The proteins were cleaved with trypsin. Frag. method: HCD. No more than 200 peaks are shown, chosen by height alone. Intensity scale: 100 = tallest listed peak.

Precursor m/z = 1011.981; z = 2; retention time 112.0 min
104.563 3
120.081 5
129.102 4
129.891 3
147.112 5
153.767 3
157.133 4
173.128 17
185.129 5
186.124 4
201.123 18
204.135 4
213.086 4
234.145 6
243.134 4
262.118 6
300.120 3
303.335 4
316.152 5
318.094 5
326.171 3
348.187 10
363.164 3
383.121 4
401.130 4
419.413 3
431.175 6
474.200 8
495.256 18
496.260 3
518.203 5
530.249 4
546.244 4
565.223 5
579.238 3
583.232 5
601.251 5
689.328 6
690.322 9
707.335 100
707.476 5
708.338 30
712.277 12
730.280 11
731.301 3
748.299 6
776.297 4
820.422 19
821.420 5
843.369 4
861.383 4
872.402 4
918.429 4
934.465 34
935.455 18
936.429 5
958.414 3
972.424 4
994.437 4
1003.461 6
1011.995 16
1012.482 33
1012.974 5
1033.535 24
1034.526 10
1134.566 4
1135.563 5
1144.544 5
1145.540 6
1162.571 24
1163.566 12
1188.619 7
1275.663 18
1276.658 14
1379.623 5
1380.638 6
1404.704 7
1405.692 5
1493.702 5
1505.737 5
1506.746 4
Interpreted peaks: 147.112 [y1] | 234.145 [y2] | 348.187 [y3] | 495.256 [y4] | 707.335 [y6] | 820.422 [y7] | 934.465 [y8] | 1033.535 [y9] | 1162.571 [y10] | 1275.663 [y11] | 1404.704 [y12] | 1505.737 [y13] | 201.123 [b2] | 316.152 [b3] | 431.175 [b4] | 518.203 [b5] | 748.299 [b7] | 861.383 [b8] | 129.102 [y1-H2O] | 689.328 [y6-H2O] | 690.322 [y6-NH3] | 1144.544 [y10-H2O] | 1145.540 [y10-NH3] | 601.251 [b6-H2O] | 730.280 [b7-H2O] | 843.369 [b8-H2O] | 972.424 [b9-H2O] | 173.128 [a2] | 1003.461 [prec-NH3^2+] | 213.086 [int(PD)] | 243.134 [int(EL)] | 262.118 [int(FN)] | 318.094 [int(DDS)] | 326.171 [int(LPD)] | 474.200 [int(PDFN)] | 120.081 [imm(F)] | 496.260 [y4 isotope] | 708.338 [y6 isotope] | 821.420 [y7 isotope] | 1163.566 [y10 isotope] | 1276.658 [y11 isotope] | 1506.746 [y13 isotope]
Plausible peptides:
1. SLDDSTELEVNLPDFNSK	99%
Calculated monoisotopic mass: 2021.9429 Da | Matched intensity: 68% | Cleavages seen: 15 of 17 | Precursor neutral mass: 2021.947 Da | Residues whose order the peaks leave open: S1-L2, P13-D14